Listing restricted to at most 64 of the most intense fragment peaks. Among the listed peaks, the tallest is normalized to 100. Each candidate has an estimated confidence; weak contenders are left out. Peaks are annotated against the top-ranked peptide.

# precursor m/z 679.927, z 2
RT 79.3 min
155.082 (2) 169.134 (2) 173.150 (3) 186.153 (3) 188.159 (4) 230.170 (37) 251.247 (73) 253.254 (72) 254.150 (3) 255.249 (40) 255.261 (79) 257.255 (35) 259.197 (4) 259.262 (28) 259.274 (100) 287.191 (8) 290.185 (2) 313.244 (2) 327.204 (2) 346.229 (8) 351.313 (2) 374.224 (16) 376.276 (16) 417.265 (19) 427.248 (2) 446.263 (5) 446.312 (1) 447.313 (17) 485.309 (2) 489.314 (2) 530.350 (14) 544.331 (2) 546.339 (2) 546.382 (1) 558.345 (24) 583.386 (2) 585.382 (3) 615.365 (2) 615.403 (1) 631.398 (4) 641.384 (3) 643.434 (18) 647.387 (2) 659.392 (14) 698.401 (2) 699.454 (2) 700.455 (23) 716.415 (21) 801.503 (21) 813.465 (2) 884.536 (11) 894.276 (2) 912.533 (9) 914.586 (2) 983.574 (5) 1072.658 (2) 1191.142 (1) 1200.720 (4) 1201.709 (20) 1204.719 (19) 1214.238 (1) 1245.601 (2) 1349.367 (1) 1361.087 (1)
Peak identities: 376.28 -> y1 +K(tmt), 447.31 -> y2 +A, 546.38 -> y3 +V, 643.43 -> y4 +P, 716.42 -> b3 +(tmt)-FPK(glut), 813.47 -> b4 +P, 912.53 -> b5 +V, 983.57 -> b6 +A, 698.40 -> b3-H2O, 230.17 -> tag ion
Likeliest peptide: (tmt)-FPK(glut)PVAK(tmt)
ID confidence: about even

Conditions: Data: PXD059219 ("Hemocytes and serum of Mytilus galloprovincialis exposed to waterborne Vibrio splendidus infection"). Organism of origin: Mytilus galloprovincialis. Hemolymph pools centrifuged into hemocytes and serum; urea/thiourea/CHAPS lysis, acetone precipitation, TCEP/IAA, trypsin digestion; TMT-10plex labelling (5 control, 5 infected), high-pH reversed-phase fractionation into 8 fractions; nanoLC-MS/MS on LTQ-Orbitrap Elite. Sample details: run type: fraction series; material: hemocytes; tmt mix: 5 control and 5 Vibrio splendidus infected pools; fraction: high pH fraction 6. Enzymatic digestion was performed using trypsin. MS/MS acquired on LTQ Orbitrap Elite.